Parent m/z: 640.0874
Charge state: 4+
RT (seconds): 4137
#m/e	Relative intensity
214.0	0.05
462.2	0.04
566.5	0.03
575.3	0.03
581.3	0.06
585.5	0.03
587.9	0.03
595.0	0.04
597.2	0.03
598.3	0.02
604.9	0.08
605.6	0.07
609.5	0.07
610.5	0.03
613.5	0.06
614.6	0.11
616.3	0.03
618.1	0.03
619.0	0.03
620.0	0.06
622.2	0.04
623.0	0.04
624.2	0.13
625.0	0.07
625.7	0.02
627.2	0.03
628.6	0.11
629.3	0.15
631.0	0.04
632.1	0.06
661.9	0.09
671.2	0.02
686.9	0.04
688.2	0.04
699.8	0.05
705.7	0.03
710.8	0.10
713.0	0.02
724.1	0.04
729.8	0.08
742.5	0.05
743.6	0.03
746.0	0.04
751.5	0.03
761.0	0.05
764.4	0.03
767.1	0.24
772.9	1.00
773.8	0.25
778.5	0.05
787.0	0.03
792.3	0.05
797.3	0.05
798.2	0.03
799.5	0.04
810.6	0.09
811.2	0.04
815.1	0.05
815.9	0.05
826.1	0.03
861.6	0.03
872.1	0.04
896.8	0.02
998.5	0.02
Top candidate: (cam)-AIEEQHAALLRHWEQLLEASR
Confidence: moderate
Also possible: AIEEQH(cam)AALLRHWEQLLEASR (very weak); AIE(cam)EQHAALLRHWEQLLEASR (very weak); AIEE(cam)QHAALLRHWEQLLEASR (very weak)
The site of the modification is ambiguous.
Annotated peaks for the first candidate:
- 462.2: y4
- 575.3: y5
- 624.2: b15+++
- 661.9: b16+++
- 713.0: y11++
- 729.8: y18+++
- 772.9: y19+++
- 810.6: y20+++
- 826.1: y13++
- 861.6: y14++

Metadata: The peptides result from digestion with trypsin. The peptide ions were fragmented by CID. Fragment m/z values are accurate only to about 0.5.